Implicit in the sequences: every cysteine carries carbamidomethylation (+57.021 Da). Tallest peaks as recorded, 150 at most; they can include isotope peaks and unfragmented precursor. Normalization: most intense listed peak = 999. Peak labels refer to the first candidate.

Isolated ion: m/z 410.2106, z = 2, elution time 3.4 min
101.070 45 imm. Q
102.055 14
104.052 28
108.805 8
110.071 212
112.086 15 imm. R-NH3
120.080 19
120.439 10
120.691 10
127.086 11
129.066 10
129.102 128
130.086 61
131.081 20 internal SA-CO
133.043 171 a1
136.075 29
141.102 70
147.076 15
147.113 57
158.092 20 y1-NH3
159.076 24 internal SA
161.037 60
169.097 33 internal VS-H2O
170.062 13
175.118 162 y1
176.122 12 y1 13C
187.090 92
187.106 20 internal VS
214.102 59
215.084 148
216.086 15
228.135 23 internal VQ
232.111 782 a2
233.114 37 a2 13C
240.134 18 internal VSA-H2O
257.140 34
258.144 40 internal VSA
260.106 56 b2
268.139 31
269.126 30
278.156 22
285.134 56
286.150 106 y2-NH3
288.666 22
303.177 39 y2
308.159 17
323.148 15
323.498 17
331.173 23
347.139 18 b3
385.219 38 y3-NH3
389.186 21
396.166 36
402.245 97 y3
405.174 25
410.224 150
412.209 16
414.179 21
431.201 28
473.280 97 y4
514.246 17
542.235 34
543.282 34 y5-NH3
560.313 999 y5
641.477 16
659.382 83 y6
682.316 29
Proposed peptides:
#1 CVSAVQR	confident, 99%
PTMs: only the fixed ones
Chemical formula: C32H58N12O11S
Precursor error: -0.3 ppm
Matched intensity: 63%
Backbone bonds with an ion: 6 of 6
Precursor neutral mass: 818.407 Da
Order taken from the database: none

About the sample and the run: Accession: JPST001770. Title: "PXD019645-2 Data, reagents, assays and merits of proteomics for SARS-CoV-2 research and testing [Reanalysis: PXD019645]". Enzyme used for proteolysis: trypsin. Measured on Orbitrap Fusion Lumos.